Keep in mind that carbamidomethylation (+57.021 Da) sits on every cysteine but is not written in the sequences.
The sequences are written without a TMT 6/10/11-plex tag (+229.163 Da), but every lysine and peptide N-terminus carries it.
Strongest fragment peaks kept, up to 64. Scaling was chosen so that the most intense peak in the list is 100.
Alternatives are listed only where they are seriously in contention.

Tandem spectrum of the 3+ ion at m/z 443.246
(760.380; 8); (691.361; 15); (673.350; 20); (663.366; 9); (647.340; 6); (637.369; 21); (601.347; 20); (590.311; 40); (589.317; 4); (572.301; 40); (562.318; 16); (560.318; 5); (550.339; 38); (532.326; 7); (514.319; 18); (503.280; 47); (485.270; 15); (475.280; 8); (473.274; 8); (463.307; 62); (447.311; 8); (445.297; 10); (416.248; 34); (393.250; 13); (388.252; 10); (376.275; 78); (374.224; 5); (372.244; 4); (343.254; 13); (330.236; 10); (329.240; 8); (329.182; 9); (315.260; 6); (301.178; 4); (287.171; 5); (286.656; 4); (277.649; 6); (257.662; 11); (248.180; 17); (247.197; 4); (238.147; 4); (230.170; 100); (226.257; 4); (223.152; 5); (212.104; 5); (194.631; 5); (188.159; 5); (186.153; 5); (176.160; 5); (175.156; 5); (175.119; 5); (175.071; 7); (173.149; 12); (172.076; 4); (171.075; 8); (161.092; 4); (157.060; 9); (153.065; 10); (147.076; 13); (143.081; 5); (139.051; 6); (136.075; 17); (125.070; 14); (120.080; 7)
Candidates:
1) WSSTSSSK (confidence 0.99)
Mods: only the fixed ones; Calculated mass: 1326.7185 Da; Share of listed intensity explained: 66%; Bond coverage: 7 of 7; Species: Homo sapiens; Neutral mass: 1326.716 Da; Order taken from the database: none
Peaks accounted for:
  147.076 internal SS-28
  157.060 internal SS-18
  175.071 internal SS
  223.152 y(2)-18(2+)
  230.170 tag ion
  376.275 y(1)
  388.252 a(1)
  416.248 b(1)
  445.297 y(2)-18
  463.307 y(2)
  475.280 a(2)
  485.270 b(2)-18
  503.280 b(2)
  532.326 y(3)-18
  550.339 y(3)
  562.318 a(3)
  572.301 b(3)-18
  590.311 b(3)
  637.369 y(4)
  663.366 a(4)
  673.350 b(4)-18
  691.361 b(4)
  760.380 b(5)-18

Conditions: Species sampled: Homo sapiens. Experimental condition: strain: SaOS-2; material: osteosarcoma cells; tmt mix: MST4 overexpression and empty vector control, three replicates each. The peptides result from digestion with trypsin. Tandem mass spectra were obtained on Orbitrap Fusion by means of HCD fragmentation.